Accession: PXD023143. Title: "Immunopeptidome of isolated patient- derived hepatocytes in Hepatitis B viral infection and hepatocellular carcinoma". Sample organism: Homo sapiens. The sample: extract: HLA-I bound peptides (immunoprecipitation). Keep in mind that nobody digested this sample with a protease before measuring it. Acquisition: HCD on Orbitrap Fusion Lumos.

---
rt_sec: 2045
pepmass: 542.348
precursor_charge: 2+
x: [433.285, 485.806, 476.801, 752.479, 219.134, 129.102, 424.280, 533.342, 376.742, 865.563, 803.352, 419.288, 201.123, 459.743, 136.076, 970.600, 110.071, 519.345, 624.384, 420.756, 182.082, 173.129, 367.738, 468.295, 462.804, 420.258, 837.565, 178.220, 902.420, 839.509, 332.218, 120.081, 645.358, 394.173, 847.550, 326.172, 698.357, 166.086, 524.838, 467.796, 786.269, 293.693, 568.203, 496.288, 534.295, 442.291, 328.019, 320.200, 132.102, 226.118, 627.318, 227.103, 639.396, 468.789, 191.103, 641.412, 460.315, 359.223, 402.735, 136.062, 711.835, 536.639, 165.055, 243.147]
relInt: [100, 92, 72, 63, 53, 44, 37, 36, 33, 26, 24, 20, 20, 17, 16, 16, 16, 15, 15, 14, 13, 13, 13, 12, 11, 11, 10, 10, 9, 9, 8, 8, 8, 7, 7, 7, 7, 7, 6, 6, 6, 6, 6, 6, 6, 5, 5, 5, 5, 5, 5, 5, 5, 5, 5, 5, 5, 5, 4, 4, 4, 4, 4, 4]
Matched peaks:
mz,ion
433.285,b7^2
485.806,y8^2
476.801,b8^2
752.479,b6
219.134,y2
424.280,b7-18^2
533.342,parent-18^2
376.742,b6^2
865.563,b7
201.123,y2-18
970.600,y8
624.384,b5
367.738,b6-18^2
468.295,a4
837.565,a7
332.218,y3
847.550,b7-18
467.796,b8-18^2
496.288,b4
132.102,y1
639.396,internal-PREKK
460.315,y4
Possible peptides:
1. IPREKKISI [near certain, 99%]
Intensity explained: 62% | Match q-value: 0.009 | Neutral mass: 1082.681 Da | Order not shown by the fragments: P2-E4